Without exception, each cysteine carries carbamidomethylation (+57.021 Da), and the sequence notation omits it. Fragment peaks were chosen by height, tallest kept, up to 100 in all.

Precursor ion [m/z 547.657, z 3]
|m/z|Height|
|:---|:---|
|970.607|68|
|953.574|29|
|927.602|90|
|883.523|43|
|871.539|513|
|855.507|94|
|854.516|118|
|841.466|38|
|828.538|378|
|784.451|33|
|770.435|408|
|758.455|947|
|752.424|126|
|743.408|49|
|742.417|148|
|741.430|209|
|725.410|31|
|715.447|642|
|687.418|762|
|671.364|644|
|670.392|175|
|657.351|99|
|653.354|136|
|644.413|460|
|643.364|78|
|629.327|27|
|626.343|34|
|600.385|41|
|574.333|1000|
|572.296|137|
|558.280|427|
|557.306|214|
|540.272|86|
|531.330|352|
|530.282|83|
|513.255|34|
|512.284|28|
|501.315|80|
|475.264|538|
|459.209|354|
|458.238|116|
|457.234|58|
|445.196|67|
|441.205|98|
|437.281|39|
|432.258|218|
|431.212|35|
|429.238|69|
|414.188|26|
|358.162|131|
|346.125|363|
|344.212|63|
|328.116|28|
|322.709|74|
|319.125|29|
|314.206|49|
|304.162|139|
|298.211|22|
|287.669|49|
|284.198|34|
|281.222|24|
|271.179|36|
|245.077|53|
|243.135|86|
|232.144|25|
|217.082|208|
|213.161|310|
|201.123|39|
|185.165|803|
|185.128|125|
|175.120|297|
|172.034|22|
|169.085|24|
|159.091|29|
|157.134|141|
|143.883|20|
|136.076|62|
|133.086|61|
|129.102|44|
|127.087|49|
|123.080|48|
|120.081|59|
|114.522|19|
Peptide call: LVTDELVIALVK[Carbamyl]ER (probable)
Modifications: carbamylation on K12
Chemical formula: C73H129N19O23
Calculated monoisotopic mass: 1639.9509 Da
Backbone bonds with an ion: 12 of 13
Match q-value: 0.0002
Organism: Enterobacter cloacae
Measured neutral mass: 1639.949 Da
Residues whose order the peaks leave open: L1-V2
Peaks accounted for:
175.120,y1 +R
304.162,y2 +E
475.264,y3 +K[Carbamyl]
574.333,y4 +V
287.669,y4++
687.418,y5 +L
344.212,y5++
758.455,y6 +A
871.539,y7 +I
970.607,y8 +V
213.161,b2 +LV
314.206,b3 +T
429.238,b4 +D
558.280,b5 +E
671.364,b6 +L
770.435,b7 +V
883.523,b8 +I
458.238,y3-NH3
557.306,y4-NH3
670.392,y5-NH3
741.430,y6-NH3
854.516,y7-NH3
953.574,y8-NH3
540.272,b5-H2O
653.354,b6-H2O
752.424,b7-H2O
725.410,b13-NH3++
185.165,a2
530.282,a5
643.364,a6
157.134,int IA-CO
185.128,int IA
201.123,int VT
217.082,int TD
243.135,int EL
245.077,int DE
271.179,int VK[Carbamyl]
284.198,int VIA
298.211,int IAL
328.116,int TDE-H2O
346.125,int TDE
358.162,int DEL
445.196,int VTDE
457.234,int DELV
459.209,int TDEL

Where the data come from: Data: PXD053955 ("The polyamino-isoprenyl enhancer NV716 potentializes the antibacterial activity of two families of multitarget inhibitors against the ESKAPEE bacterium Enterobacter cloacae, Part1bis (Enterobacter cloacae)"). The sample originates from Enterobacter cloacae. Experimental condition: strain: ATCC 23355; material: cell lysate; extract: streptavidin enrichment of click-labelled proteins. Proteolysis: trypsin. For these measurements the instrument was Q Exactive Plus. Fragment peaks have been charge-reduced to 1+ wherever their charge could be determined.